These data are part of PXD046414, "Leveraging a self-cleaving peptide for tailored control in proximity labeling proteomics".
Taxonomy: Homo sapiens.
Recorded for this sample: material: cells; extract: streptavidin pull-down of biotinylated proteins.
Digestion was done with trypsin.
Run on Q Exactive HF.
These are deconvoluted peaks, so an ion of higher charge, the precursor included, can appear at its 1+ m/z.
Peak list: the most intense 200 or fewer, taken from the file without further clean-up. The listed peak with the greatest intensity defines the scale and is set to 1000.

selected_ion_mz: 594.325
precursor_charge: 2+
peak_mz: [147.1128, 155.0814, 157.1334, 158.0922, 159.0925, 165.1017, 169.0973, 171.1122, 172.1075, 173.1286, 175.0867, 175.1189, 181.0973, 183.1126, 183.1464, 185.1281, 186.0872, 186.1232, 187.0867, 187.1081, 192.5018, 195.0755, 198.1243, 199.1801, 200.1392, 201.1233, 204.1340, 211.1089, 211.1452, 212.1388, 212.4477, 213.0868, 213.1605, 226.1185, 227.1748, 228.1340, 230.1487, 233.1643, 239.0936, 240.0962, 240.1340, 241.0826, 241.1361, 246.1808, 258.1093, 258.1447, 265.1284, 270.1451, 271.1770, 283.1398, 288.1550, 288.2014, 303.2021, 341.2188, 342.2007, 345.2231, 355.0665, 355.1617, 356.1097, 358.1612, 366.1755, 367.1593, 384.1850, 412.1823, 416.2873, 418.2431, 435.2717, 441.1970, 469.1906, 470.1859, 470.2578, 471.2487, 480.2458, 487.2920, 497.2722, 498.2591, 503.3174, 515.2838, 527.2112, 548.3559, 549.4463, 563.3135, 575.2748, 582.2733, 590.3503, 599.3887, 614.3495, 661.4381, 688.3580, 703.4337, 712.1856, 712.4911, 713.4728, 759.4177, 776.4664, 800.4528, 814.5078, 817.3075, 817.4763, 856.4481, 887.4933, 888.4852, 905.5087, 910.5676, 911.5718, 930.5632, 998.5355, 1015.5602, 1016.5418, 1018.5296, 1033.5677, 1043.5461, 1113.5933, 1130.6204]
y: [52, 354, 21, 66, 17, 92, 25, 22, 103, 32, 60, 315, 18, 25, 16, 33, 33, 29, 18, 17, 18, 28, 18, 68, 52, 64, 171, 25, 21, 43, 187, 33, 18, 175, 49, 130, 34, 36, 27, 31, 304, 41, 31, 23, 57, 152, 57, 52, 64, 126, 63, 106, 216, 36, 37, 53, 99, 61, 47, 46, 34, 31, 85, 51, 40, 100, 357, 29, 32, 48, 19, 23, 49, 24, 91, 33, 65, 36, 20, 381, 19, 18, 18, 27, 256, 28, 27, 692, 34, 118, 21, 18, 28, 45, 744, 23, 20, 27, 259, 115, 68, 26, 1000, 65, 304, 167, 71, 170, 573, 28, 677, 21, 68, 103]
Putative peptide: GPQEDLLFLR, probability 0.99
Elemental formula: C54H86N14O16
Matched intensity: 58%
Bond coverage: 9 of 9
From protein: Acetyl-CoA carboxylase 1 (ACACA, Q13085)
Taxon: Homo sapiens
Neutral mass: 1186.635 Da
Ion assignments:
y7 905.51
y6 776.47
y5 661.44
y8 1033.57
y8-NH3 1016.54
y4 548.36
y3 435.27
b2 155.08
y1 175.12
internal PQ 226.12
y8-H2O 1015.56
b3 283.14
y2 288.20
y9 1130.62
y3-NH3 418.24
a4 384.19
internal LL-CO 199.18
y7-H2O 887.49
y9-NH3 1113.59
y1-NH3 158.09
y2-NH3 271.18
internal PQE 355.16
internal QE 258.11
b3-H2O 265.13
b4 412.18
internal LL 227.17
internal PQED 470.19
internal EDL 358.16
internal DLL 342.20
internal QE-H2O 240.10
y7-NH3 888.49
b5 527.21
internal PQ-CO 198.12